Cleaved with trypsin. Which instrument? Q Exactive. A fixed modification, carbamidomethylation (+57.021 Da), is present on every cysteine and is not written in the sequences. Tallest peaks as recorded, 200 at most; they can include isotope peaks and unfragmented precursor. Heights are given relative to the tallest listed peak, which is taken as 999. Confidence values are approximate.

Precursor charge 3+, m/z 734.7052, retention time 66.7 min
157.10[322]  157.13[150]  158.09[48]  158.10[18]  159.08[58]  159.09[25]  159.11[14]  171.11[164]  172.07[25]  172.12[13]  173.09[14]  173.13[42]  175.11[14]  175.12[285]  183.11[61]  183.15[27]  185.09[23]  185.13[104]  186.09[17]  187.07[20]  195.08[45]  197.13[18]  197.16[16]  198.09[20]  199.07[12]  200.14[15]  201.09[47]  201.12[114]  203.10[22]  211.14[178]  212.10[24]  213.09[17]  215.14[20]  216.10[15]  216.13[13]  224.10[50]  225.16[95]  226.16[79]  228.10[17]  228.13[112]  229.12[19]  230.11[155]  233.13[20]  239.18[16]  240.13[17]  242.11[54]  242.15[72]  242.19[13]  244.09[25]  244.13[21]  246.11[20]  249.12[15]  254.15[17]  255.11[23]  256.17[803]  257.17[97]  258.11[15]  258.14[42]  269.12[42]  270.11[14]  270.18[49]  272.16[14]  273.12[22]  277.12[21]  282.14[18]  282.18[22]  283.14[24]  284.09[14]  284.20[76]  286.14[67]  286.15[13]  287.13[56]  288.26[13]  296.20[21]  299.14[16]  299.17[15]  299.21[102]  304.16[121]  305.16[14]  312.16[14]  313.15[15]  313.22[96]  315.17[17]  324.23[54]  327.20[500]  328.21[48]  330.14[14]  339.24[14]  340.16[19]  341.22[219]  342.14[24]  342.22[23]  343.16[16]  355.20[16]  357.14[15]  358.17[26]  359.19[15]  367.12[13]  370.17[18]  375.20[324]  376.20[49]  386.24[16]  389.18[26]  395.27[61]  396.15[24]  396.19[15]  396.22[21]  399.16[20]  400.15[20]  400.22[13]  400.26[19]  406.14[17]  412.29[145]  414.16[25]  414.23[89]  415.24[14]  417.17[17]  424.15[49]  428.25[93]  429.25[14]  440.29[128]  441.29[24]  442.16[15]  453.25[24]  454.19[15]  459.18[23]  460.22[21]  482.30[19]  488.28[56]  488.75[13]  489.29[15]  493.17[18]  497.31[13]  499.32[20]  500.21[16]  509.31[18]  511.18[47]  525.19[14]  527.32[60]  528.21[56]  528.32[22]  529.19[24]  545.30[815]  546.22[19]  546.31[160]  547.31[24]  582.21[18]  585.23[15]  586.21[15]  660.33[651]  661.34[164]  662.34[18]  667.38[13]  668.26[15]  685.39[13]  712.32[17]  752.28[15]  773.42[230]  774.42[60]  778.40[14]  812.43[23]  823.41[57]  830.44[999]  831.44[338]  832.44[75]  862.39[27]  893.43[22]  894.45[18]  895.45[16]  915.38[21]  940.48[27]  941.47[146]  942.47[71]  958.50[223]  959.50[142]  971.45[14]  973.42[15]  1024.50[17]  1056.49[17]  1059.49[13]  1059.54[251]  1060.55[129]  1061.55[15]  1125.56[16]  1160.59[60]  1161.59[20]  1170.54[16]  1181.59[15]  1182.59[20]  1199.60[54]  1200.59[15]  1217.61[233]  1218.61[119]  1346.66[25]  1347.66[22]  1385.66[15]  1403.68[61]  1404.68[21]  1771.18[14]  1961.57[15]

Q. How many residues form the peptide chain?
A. It has 23 residues.

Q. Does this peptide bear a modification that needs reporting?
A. No modifications to list.

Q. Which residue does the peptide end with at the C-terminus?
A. Arginine, symbol R.

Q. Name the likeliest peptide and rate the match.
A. GVVSLAGTNGEGTTQGLDGLAER
Confidence in the match: 90%
Alternatives: GVVSALGTNGEGTTQGLDGLAER (confidence 10%)
The order of two neighbouring residues is in doubt.

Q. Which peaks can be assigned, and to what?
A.
157.10 b2
157.13 internal-LA-CO
158.09 y1-NH3
158.10 b2+i
159.08 internal-GT
171.11 internal-GL
172.07 internal-NG
172.12 internal-GL+i
173.09 internal-AE-CO
173.13 internal-SL-CO
175.11 internal-TT-CO
175.12 y1
183.11 internal-SL-H2O
185.09 internal-TT-H2O
185.13 internal-LA
186.09 internal-QG
187.07 internal-GE
198.09 internal-TN-H2O
201.09 internal-AE
201.12 internal-SL
203.10 internal-TT
212.10 internal-TQ-H2O
216.10 internal-TN
229.12 internal-LD
230.11 internal-TQ
242.15 internal-LAG
244.09 internal-GEG
254.15 internal-SLA-H2O
255.11 internal-GTN-H2O
256.17 b3
257.17 b3+i
272.16 internal-SLA
273.12 internal-GTN
286.14 internal-GLD
286.15 y2-H2O
287.13 y2-NH3
299.17 internal-QGL
304.16 y2
305.16 y2+i
330.14 internal-GTNG
343.16 internal-GLDG
358.17 y3-NH3
375.20 y3
376.20 y3+i
400.22 internal-TQGL
488.28 y4
489.29 y4+i
499.32 a6
509.31 b6-H2O
527.32 b6
528.32 b6+i
545.30 y5
546.31 y5+i
547.31 y5+2i
660.33 y6
661.34 y6+i
662.34 y6+2i
667.38 b8-H2O
685.39 b8
773.42 y7
774.42 y7+i
812.43 y8-H2O
830.44 y8
831.44 y8+i
832.44 y8+2i
940.48 y9-H2O
941.47 y9-NH3
942.47 y9-NH3+i
958.50 y9
959.50 y9+i
1024.50 b12-H2O
1059.54 y10
1060.55 y10+i
1061.55 y10+2i
1125.56 b13-H2O
1160.59 y11
1161.59 y11+i
1199.60 y12-H2O
1217.61 y12
1218.61 y12+i
1346.66 y13
1347.66 y13+i
1385.66 y14-H2O
1403.68 y14
1404.68 y14+i

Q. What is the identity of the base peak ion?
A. You are looking at y8 at m/z 830.44, which corresponds to the last 8 residues (GLDGLAER), charge 1+.